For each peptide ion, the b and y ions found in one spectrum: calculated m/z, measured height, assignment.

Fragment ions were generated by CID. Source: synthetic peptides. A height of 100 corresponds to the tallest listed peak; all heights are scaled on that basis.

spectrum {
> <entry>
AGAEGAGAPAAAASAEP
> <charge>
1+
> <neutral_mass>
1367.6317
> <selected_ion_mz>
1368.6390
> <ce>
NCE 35
| mass/charge | Relative | ion |
| ---: | ---: | ---: |
| 457.204 | 0.1 | b6 |
| 514.226 | 0.1 | b7 |
| 585.263 | 2.0 | b8 |
| 682.315 | 0.2 | b9 |
| 753.353 | 4.1 | b10 |
| 784.384 | 16.4 | y9 |
| 824.390 | 6.7 | b11 |
| 855.421 | 0.7 | y10 |
| 895.427 | 8.9 | b12 |
| 912.442 | 1.7 | y11 |
| 966.464 | 12.6 | b13 |
| 983.479 | 0.6 | y12 |
| 1040.501 | 3.3 | y13 |
| 1053.496 | 8.9 | b14 |
| 1124.533 | 15.7 | b15 |
| 1169.543 | 0.8 | y14 |
| 1240.580 | 0.6 | y15 |
| 1253.576 | 100.0 | b16 |
}

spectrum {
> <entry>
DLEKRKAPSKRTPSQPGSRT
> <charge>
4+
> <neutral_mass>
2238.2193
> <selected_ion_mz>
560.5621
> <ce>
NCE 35
| mass/charge | Relative | ion |
| ---: | ---: | ---: |
| 182.103 | 0.6 | y3++ |
| 214.790 | 0.2 | b5+++ |
| 229.118 | 4.8 | b2 |
| 259.140 | 9.5 | y5++ |
| 281.168 | 0.7 | b7+++ |
| 342.529 | 0.8 | b9+++ |
| 358.161 | 1.8 | b3 |
| 385.228 | 0.9 | b10+++ |
| 385.730 | 12.9 | b6++ |
| 405.558 | 0.5 | y11+++ |
| 420.220 | 6.1 | y4 |
| 421.248 | 16.3 | b7++ |
| 434.569 | 2.0 | y12+++ |
| 466.920 | 32.4 | y13+++ |
| 469.775 | 4.4 | b8++ |
| 486.256 | 0.4 | b4 |
| 490.599 | 20.2 | y14+++ |
| 517.273 | 53.7 | y5 |
| 532.306 | 100.0 | b14+++ |
| 543.786 | 7.5 | y10++ |
| 574.992 | 21.8 | b15+++ |
| 577.338 | 3.4 | b10++ |
| 585.331 | 8.5 | y16+++ |
| 607.834 | 7.8 | y11++ |
| 626.350 | 2.8 | b17+++ |
| 628.029 | 30.3 | y17+++ |
| 642.357 | 5.4 | b5 |
| 645.331 | 2.8 | y6 |
| 651.350 | 17.3 | y12++ |
| 655.361 | 4.0 | b18+++ |
| 655.389 | 4.0 | b11++ |
| 671.043 | 67.6 | y18+++ |
| 699.876 | 80.8 | y13++ |
| 708.738 | 0.4 | y19+++ |
| 732.363 | 0.5 | y7 |
| 735.395 | 14.1 | y14++ |
| 754.439 | 0.8 | b13++ |
| 770.452 | 7.2 | b6 |
| 797.955 | 1.7 | b14++ |
| 799.442 | 3.8 | y15++ |
| 829.416 | 1.6 | y8 |
| 841.489 | 12.0 | b7 |
| 861.984 | 15.1 | b15++ |
| 930.464 | 0.6 | y9 |
}

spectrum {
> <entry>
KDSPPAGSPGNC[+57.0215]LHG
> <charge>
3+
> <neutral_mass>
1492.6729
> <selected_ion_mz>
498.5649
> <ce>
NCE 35
| mass/charge | Relative | ion |
| ---: | ---: | ---: |
| 166.084 | 0.1 | b3++ |
| 213.098 | 1.1 | y2 |
| 243.610 | 0.5 | y4++ |
| 244.129 | 1.4 | b2 |
| 263.137 | 2.0 | b5++ |
| 298.656 | 1.1 | b6++ |
| 300.632 | 0.9 | y5++ |
| 326.182 | 1.7 | y3 |
| 327.166 | 2.0 | b7++ |
| 329.142 | 0.3 | y6++ |
| 331.161 | 1.8 | b3 |
| 370.682 | 28.4 | b8++ |
| 377.669 | 100.0 | y7++ |
| 419.209 | 3.7 | b9++ |
| 421.185 | 6.6 | y8++ |
| 428.214 | 2.3 | b4 |
| 447.719 | 2.0 | b10++ |
| 449.695 | 5.0 | y9++ |
| 485.214 | 0.5 | y10++ |
| 525.267 | 1.9 | b5 |
| 533.740 | 0.7 | y11++ |
| 582.267 | 2.2 | y12++ |
| 584.756 | 2.1 | b12++ |
| 596.304 | 6.0 | b6 |
| 600.256 | 2.7 | y5 |
| 625.783 | 0.6 | y13++ |
| 641.298 | 1.0 | b13++ |
| 653.325 | 5.2 | b7 |
| 657.277 | 9.6 | y6 |
| 683.296 | 0.7 | y14++ |
| 709.828 | 0.3 | b14++ |
| 740.357 | 35.4 | b8 |
| 754.330 | 22.2 | y7 |
| 837.410 | 0.1 | b9 |
| 841.362 | 0.4 | y8 |
| 894.432 | 0.2 | b10 |
| 898.384 | 0.6 | y9 |
| 969.421 | 0.1 | y10 |
}

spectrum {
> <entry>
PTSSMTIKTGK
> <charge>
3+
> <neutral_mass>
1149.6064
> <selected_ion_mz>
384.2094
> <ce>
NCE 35
| mass/charge | Relative | ion |
| ---: | ---: | ---: |
| 147.113 | 2.2 | y1 |
| 153.095 | 0.8 | y3++ |
| 199.108 | 9.8 | b2 |
| 204.134 | 1.5 | y2 |
| 217.142 | 1.9 | y4++ |
| 273.684 | 4.5 | y5++ |
| 286.140 | 0.8 | b3 |
| 305.182 | 12.2 | y3 |
| 324.208 | 7.4 | y6++ |
| 373.172 | 6.0 | b4 |
| 389.728 | 2.9 | y7++ |
| 433.244 | 28.0 | y8++ |
| 433.277 | 28.0 | y4 |
| 474.247 | 2.0 | b9++ |
| 476.760 | 100.0 | y9++ |
| 502.758 | 7.1 | b10++ |
| 504.212 | 5.3 | b5 |
| 527.284 | 68.9 | y10++ |
| 546.361 | 12.5 | y5 |
| 605.260 | 4.4 | b6 |
| 647.409 | 12.8 | y6 |
| 718.344 | 0.9 | b7 |
| 778.449 | 3.6 | y7 |
| 846.439 | 0.4 | b8 |
| 865.481 | 2.9 | y8 |
| 952.513 | 0.2 | y9 |
}

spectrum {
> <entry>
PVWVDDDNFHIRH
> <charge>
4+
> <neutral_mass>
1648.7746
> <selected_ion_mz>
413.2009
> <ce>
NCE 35
| mass/charge | Relative | ion |
| ---: | ---: | ---: |
| 156.077 | 3.6 | y1 |
| 197.128 | 5.6 | b2 |
| 213.135 | 1.8 | y3++ |
| 237.135 | 1.2 | y5+++ |
| 281.664 | 3.5 | y4++ |
| 312.178 | 1.2 | y2 |
| 351.834 | 16.0 | y8+++ |
| 355.198 | 14.1 | y5++ |
| 383.208 | 12.7 | b3 |
| 390.176 | 34.4 | y9+++ |
| 423.199 | 1.9 | y10+++ |
| 425.262 | 3.7 | y3 |
| 469.733 | 18.9 | y7++ |
| 482.276 | 26.3 | b4 |
| 485.225 | 2.3 | y11+++ |
| 498.909 | 1.3 | b12+++ |
| 527.247 | 100.0 | y8++ |
| 562.321 | 4.7 | y4 |
| 584.760 | 38.6 | y9++ |
| 597.303 | 5.8 | b5 |
| 634.294 | 0.2 | y10++ |
| 669.809 | 0.6 | b11++ |
| 712.330 | 0.8 | b6 |
}

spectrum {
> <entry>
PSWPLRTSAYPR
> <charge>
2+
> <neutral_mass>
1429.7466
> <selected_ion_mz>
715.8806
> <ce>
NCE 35
| mass/charge | Relative | ion |
| ---: | ---: | ---: |
| 272.172 | 12.3 | y2 |
| 369.208 | 7.1 | b6++ |
| 371.171 | 10.8 | b3 |
| 435.235 | 10.4 | y3 |
| 468.224 | 3.9 | b4 |
| 482.272 | 6.8 | y8++ |
| 506.272 | 4.3 | y4 |
| 581.308 | 1.4 | b5 |
| 593.304 | 15.7 | y5 |
| 694.352 | 100.0 | y6 |
| 737.409 | 8.5 | b6 |
| 838.457 | 21.5 | b7 |
| 850.453 | 4.2 | y7 |
| 925.489 | 4.4 | b8 |
| 963.537 | 2.5 | y8 |
| 996.526 | 8.4 | b9 |
| 1060.590 | 8.2 | y9 |
| 1159.589 | 51.7 | b10 |
| 1246.669 | 0.9 | y10 |
| 1256.642 | 21.7 | b11 |
}

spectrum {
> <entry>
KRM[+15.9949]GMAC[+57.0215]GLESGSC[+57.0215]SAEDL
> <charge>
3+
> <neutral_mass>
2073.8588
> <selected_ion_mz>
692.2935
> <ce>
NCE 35
| mass/charge | Relative | ion |
| ---: | ---: | ---: |
| 245.134 | 0.7 | b4++ |
| 247.129 | 6.6 | y2 |
| 285.203 | 0.2 | b2 |
| 346.173 | 1.2 | b6++ |
| 376.171 | 2.6 | y3 |
| 426.188 | 2.6 | b7++ |
| 432.239 | 1.0 | b3 |
| 447.209 | 1.6 | y4 |
| 489.260 | 2.0 | b4 |
| 511.241 | 10.0 | b9++ |
| 534.241 | 15.2 | y5 |
| 575.762 | 16.2 | b10++ |
| 619.278 | 11.6 | b11++ |
| 620.301 | 5.1 | b5 |
| 647.789 | 6.4 | b12++ |
| 771.320 | 13.0 | b14++ |
| 781.303 | 2.7 | y7 |
| 814.836 | 8.8 | b15++ |
| 838.325 | 2.9 | y8 |
| 850.355 | 37.6 | b16++ |
| 851.368 | 10.5 | b7 |
| 908.390 | 3.7 | b8 |
| 914.876 | 93.3 | b17++ |
| 925.357 | 3.7 | y9 |
| 972.389 | 100.0 | b18++ |
| 973.889 | 26.3 | y18++ |
| 1021.474 | 14.3 | b9 |
| 1054.399 | 2.4 | y10 |
| 1150.517 | 0.2 | b10 |
| 1167.483 | 0.8 | y11 |
| 1224.505 | 0.4 | y12 |
| 1237.549 | 1.3 | b11 |
| 1384.536 | 0.3 | y13 |
}

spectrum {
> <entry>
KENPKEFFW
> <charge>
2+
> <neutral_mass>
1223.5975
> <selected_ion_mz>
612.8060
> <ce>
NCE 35
| mass/charge | Relative | ion |
| ---: | ---: | ---: |
| 205.097 | 44.4 | y1 |
| 235.124 | 0.1 | b4++ |
| 258.145 | 9.6 | b2 |
| 299.171 | 0.3 | b5++ |
| 352.166 | 59.4 | y2 |
| 363.693 | 2.2 | b6++ |
| 372.188 | 41.9 | b3 |
| 427.216 | 1.8 | y6++ |
| 437.227 | 9.7 | b7++ |
| 469.241 | 12.4 | b4 |
| 484.237 | 8.8 | y7++ |
| 499.234 | 10.2 | y3 |
| 510.761 | 60.2 | b8++ |
| 548.759 | 3.0 | y8++ |
| 597.336 | 38.6 | b5 |
| 628.277 | 3.7 | y4 |
| 726.378 | 27.9 | b6 |
| 756.372 | 12.4 | y5 |
| 853.424 | 78.1 | y6 |
| 873.446 | 59.9 | b7 |
| 967.467 | 51.0 | y7 |
| 1020.515 | 100.0 | b8 |
| 1096.510 | 54.5 | y8 |
}

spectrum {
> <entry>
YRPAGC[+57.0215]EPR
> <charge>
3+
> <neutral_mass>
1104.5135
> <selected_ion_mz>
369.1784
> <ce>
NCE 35
| mass/charge | Relative | ion |
| ---: | ---: | ---: |
| 136.589 | 7.4 | y2++ |
| 175.119 | 3.7 | y1 |
| 201.111 | 4.8 | y3++ |
| 209.116 | 0.2 | b3++ |
| 244.634 | 5.9 | b4++ |
| 272.172 | 100.0 | y2 |
| 273.145 | 47.3 | b5++ |
| 309.637 | 15.9 | y5++ |
| 320.172 | 23.6 | b2 |
| 345.155 | 1.1 | y6++ |
| 353.160 | 83.0 | b6++ |
| 393.682 | 38.6 | y7++ |
| 401.214 | 55.6 | y3 |
| 417.224 | 0.2 | b3 |
| 417.682 | 76.0 | b7++ |
| 466.208 | 0.9 | b8++ |
| 471.732 | 11.9 | y8++ |
| 488.262 | 16.5 | b4 |
| 545.283 | 24.1 | b5 |
| 561.245 | 15.2 | y4 |
| 618.266 | 6.9 | y5 |
| 689.304 | 2.1 | y6 |
| 705.314 | 4.7 | b6 |
| 786.356 | 0.1 | y7 |
| 834.356 | 1.1 | b7 |
}

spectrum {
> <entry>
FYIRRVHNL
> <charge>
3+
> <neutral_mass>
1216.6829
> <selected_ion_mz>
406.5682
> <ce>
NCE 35
| mass/charge | Relative | ion |
| ---: | ---: | ---: |
| 132.102 | 2.1 | y1 |
| 192.106 | 0.1 | y3++ |
| 246.145 | 5.4 | y2 |
| 290.666 | 0.1 | b4++ |
| 311.139 | 2.1 | b2 |
| 319.690 | 0.4 | y5++ |
| 383.204 | 1.2 | y3 |
| 397.741 | 4.9 | y6++ |
| 418.250 | 1.6 | b6++ |
| 424.223 | 0.2 | b3 |
| 454.283 | 23.4 | y7++ |
| 482.272 | 0.5 | y4 |
| 486.780 | 100.0 | b7++ |
| 535.815 | 19.6 | y8++ |
| 580.324 | 0.4 | b4 |
| 638.373 | 0.1 | y5 |
| 736.425 | 0.1 | b5 |
| 794.474 | 0.1 | y6 |
| 835.494 | 0.1 | b6 |
| 907.558 | 0.1 | y7 |
}

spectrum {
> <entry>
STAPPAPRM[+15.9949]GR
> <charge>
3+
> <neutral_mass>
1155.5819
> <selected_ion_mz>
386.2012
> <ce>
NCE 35
| mass/charge | Relative | ion |
| ---: | ---: | ---: |
| 175.119 | 0.2 | y1 |
| 189.087 | 11.3 | b2 |
| 190.092 | 0.7 | y3++ |
| 232.140 | 0.1 | y2 |
| 260.124 | 1.7 | b3 |
| 268.142 | 0.1 | y4++ |
| 316.668 | 0.2 | y5++ |
| 352.187 | 0.4 | y6++ |
| 357.177 | 1.4 | b4 |
| 379.176 | 0.1 | y3 |
| 389.714 | 0.1 | b8++ |
| 400.713 | 8.4 | y7++ |
| 449.240 | 81.0 | y8++ |
| 454.230 | 0.1 | b5 |
| 484.758 | 100.0 | y9++ |
| 525.267 | 0.1 | b6 |
| 535.277 | 1.6 | y4 |
| 535.282 | 1.6 | y10++ |
| 632.330 | 0.1 | y5 |
| 703.367 | 0.1 | y6 |
| 800.420 | 0.1 | y7 |
}

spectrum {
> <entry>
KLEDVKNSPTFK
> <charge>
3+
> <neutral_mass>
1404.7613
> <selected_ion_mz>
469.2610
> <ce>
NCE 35
| mass/charge | Relative | ion |
| ---: | ---: | ---: |
| 147.113 | 0.7 | y1 |
| 186.118 | 0.1 | b3++ |
| 198.118 | 0.4 | y3++ |
| 242.186 | 0.9 | b2 |
| 246.644 | 0.1 | y4++ |
| 290.160 | 0.1 | y5++ |
| 293.166 | 0.3 | b5++ |
| 294.181 | 1.1 | y2 |
| 347.182 | 0.9 | y6++ |
| 357.213 | 0.9 | b6++ |
| 371.229 | 1.1 | b3 |
| 395.229 | 0.5 | y3 |
| 411.229 | 5.3 | y7++ |
| 414.235 | 0.8 | b7++ |
| 457.751 | 10.9 | b8++ |
| 460.764 | 100.0 | y8++ |
| 486.256 | 46.4 | b4 |
| 492.282 | 3.9 | y4 |
| 506.277 | 0.1 | b9++ |
| 518.277 | 1.9 | y9++ |
| 556.801 | 0.3 | b10++ |
| 579.314 | 4.3 | y5 |
| 582.798 | 3.8 | y10++ |
| 585.324 | 4.1 | b5 |
| 630.335 | 1.6 | b11++ |
| 639.340 | 14.1 | y11++ |
| 693.357 | 19.1 | y6 |
| 713.419 | 1.9 | b6 |
| 821.452 | 0.6 | y7 |
| 827.462 | 0.1 | b7 |
| 914.494 | 0.1 | b8 |
| 920.520 | 0.1 | y8 |
| 1035.547 | 0.1 | y9 |
}